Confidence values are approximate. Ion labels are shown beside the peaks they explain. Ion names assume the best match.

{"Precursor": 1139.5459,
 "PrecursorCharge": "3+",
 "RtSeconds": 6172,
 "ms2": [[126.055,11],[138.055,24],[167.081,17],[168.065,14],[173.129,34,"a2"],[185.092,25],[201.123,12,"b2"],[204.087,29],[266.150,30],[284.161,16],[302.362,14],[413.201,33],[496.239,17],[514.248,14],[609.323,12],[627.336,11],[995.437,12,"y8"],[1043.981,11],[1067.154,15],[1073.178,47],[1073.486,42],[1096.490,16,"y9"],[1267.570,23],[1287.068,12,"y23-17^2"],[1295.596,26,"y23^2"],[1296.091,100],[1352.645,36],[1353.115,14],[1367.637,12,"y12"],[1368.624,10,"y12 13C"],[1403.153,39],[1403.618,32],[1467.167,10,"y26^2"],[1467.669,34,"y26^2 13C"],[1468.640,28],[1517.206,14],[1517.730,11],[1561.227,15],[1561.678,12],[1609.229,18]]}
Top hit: SLPSVETLGC[Propionamide]TSVIC[Carbamidomethyl]SDKTGTLTTNQMSVC[Carbamidomethyl]R
Estimated confidence: unlikely
Precursor neutral mass: 3415.616 Da

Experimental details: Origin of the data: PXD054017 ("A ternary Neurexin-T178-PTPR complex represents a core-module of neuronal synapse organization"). Species in the dataset: Mus musculus and Rattus norvegicus. Peptides were produced with trypsin as the protease. MS2 fragmentation method: HCD.